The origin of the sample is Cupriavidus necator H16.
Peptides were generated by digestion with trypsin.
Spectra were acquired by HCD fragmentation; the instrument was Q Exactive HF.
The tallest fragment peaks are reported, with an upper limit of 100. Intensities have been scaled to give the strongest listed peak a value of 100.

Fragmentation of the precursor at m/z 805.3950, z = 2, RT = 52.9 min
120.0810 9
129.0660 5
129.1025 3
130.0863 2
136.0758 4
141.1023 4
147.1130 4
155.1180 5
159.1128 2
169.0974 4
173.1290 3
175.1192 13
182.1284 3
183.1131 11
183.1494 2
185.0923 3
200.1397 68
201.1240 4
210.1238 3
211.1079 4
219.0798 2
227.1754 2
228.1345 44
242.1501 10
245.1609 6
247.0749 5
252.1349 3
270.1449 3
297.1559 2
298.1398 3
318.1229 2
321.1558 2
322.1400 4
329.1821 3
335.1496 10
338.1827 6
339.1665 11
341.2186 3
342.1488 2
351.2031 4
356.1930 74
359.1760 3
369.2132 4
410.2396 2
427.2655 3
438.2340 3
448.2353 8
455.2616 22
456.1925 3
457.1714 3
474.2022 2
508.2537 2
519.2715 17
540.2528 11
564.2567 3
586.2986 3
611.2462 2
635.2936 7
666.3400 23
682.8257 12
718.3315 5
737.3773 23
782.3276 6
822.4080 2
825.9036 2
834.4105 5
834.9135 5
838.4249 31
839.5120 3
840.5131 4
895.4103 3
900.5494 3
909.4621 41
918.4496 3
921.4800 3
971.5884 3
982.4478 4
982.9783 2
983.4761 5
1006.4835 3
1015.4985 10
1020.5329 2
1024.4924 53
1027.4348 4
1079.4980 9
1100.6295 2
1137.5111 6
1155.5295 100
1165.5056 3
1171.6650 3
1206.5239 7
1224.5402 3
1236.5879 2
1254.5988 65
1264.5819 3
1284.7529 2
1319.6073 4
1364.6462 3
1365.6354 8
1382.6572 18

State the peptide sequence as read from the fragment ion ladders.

A precursor at m/z 805.3950 with charge 2+ means a neutral mass of 1608.775 Da.

The y-ion series, read from the C-terminus, with a start of 19.018 (water plus a proton):
y1 175.1192: +156.1014 = R
y2 335.1496: +160.0304 = C(+57.02)
y3 448.2353: +113.0857 = L/I
y4 519.2715: +71.0362 = A
y5 666.3400: +147.0685 = F
y6 737.3773: +71.0373 = A
y7 838.4249: +101.0476 = T
y8 909.4621: +71.0372 = A
y9 1024.4924: +115.0303 = D
y10 1155.5295: +131.0371 = M
y11 1254.5988: +99.0693 = V
y12 1382.6572: +128.0584 = Q
Subtract the last y ion from the whole peptide (MH+): 227.13 = a gap that may be A + R, or L/I + N, or Q + V (this step gives no order)

Reading from the N-terminal end, the b series starts at a proton (1.007):
b2 228.1345: +227.1272 = a gap that may be A + R, or L/I + N, or Q + V (this step gives no order)
b3 356.1930: +128.0585 = Q
b4 455.2616: +99.0686 = V
b5 586.2986: +131.0370 = M

So far the sequence reads [227.1272 Da]QVMDATAFALC[+57.0215]R, with masses in place of the unread parts. Any L could be I.

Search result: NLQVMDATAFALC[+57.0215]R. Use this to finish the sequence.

227.1272 = NL (calculated 227.127)
Peptide mass: 1608.775 Da (calculated).

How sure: 0.99
Interpreted peaks:
120.0810	immonium F
175.1192	y1
200.1397	a2
210.1238	b2-H2O
211.1079	b2-NH3
228.1345	b2
242.1501	int(LQ)
318.1229	y2-NH3
335.1496	y2
338.1827	b3-H2O
339.1665	b3-NH3
341.2186	int(LQV)
356.1930	b3
359.1760	int(QVM)
427.2655	a4
438.2340	b4-NH3
448.2353	y3
455.2616	b4
474.2022	int(QVMD)
519.2715	y4
586.2986	b5
666.3400	y5
682.8257	y12-H2O 2+
737.3773	y6
838.4249	y7
909.4621	y8
1006.4835	y9-H2O
1024.4924	y9
1137.5111	y10-H2O
1155.5295	y10
1236.5879	y11-H2O
1254.5988	y11
1364.6462	y12-H2O
1365.6354	y12-NH3
1382.6572	y12
Probable co-eluting peptide: MDFSFTSHAISIPSIM[+15.9949]ATC[+57.0215]QR, 3+, precursor 806.04. Ions: b2 247.0749, y4 564.2567, y5 635.2936, y6 782.3276, y7 895.4103, y8 982.4478, y9 1079.4980, b11 1224.5402